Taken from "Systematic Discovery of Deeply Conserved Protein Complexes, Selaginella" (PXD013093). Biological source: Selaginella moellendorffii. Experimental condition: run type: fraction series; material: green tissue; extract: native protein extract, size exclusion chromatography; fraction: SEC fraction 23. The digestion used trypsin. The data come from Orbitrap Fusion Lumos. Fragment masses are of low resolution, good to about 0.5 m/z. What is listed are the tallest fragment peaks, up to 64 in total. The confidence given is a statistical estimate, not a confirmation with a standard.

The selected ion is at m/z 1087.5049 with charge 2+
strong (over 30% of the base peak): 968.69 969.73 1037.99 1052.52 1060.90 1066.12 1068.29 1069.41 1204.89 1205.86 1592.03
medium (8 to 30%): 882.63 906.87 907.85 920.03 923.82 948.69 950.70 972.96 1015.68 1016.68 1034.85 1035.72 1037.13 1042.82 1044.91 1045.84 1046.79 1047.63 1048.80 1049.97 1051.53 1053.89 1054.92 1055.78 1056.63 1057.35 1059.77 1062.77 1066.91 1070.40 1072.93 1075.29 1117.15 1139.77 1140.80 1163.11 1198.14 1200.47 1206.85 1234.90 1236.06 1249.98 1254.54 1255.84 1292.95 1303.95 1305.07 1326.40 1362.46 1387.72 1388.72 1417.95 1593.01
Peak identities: 1592.03 -> y(13)+; 1052.52 -> y(8)+; 1593.01 -> y(13)+ isotope; 1254.54 -> y(10)+; 1417.95 -> y(11)+; 1035.72 -> b(9)+ or y(8)-NH3+; 1139.77 -> y(9)+; 882.63 -> y(6)+
ID: AFQHVSSYDSAVSEWFWK
Posterior probability: 90%
Elemental formula: C103H136N24O29
Precursor mass error: +2.2 ppm
Share of listed intensity explained: 13%
Cleavages seen: 6 of 17
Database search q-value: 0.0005
Order not shown by the fragments: A1-V5, A11-V12, S13-K18